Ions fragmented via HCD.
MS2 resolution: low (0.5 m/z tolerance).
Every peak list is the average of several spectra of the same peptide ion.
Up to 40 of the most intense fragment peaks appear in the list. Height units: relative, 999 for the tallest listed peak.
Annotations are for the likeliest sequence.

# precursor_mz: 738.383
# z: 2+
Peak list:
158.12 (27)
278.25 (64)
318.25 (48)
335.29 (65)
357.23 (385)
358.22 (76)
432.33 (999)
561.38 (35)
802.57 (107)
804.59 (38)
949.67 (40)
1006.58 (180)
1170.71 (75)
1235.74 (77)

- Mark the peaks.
  432.33 y4, 357.23 b3, 1006.58 y10, 802.57 y8, 358.22 b3 13C, 1170.71 a12, 335.29 y3, 278.25 y2, 318.25 y3-NH3, 949.67 y9

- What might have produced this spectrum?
  LQDIGM[+15.9949]ISAVPGMK
Chance of being right: 0.99

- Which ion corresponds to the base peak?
  m/z 432.33 is due to y4, that is, the last 4 residues (PGMK), charge 1+.

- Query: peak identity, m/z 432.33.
  m/z 432.33 is y4: the last 4 residues (PGMK), charge 1+.